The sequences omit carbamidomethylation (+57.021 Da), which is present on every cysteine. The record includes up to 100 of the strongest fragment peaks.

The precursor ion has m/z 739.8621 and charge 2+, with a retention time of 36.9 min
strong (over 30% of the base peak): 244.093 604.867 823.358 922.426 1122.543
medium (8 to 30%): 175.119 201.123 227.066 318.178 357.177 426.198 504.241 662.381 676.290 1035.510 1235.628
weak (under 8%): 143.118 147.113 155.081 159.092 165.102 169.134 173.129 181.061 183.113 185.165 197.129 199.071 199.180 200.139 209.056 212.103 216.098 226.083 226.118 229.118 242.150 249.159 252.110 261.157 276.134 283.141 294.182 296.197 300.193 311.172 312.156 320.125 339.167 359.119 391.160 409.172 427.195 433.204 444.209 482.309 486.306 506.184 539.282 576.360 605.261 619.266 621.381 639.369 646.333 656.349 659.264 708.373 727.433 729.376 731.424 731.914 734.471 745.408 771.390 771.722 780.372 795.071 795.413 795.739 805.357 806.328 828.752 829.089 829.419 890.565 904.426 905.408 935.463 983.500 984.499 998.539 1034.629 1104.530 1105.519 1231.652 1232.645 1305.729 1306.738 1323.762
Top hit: DQISIVFGDADGNK
Match confidence: 99%
Modifications: none
Bonds covered: 12 of 13
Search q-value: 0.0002
Measured neutral mass: 1477.710 Da
Fragment annotation: b2 = 244.093; y8 = 823.358; y9 = 922.426; y11 = 1122.543; y7 = 676.290; b4-H2O = 426.198; y5 = 504.241; y3 = 318.178; b2-NH3 = 227.066; b3 = 357.177; y10 = 1035.510; y12 = 1235.628; internal IS = 201.123; b4 = 444.209; y4 = 433.204; b2-H2O = 226.083; b5-H2O = 539.282; a2 = 216.098; y6 = 619.266; y1 = 147.113; y9-NH3 = 905.408; internal FGDA = 391.160; y8-NH3 = 806.328; internal SIV = 300.193; internal IS-CO = 173.129; internal QI = 242.150; y2 = 261.157; internal GDAD = 359.119; y11-H2O = 1104.530; b3-H2O = 339.167; y11-NH3 = 1105.519; y7-NH3 = 659.264; internal IS-H2O = 183.113; internal FGD = 320.125

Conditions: The sample material stems from Arabidopsis thaliana. Experimental condition: strain: Columbia-0; material: germinating seeds; genotype: wild type; extract: total protein, chloroform/methanol precipitation, tryptic digest. Protease for the digest: trypsin. Mass spectrometer Q Exactive HF, fragmentation HCD.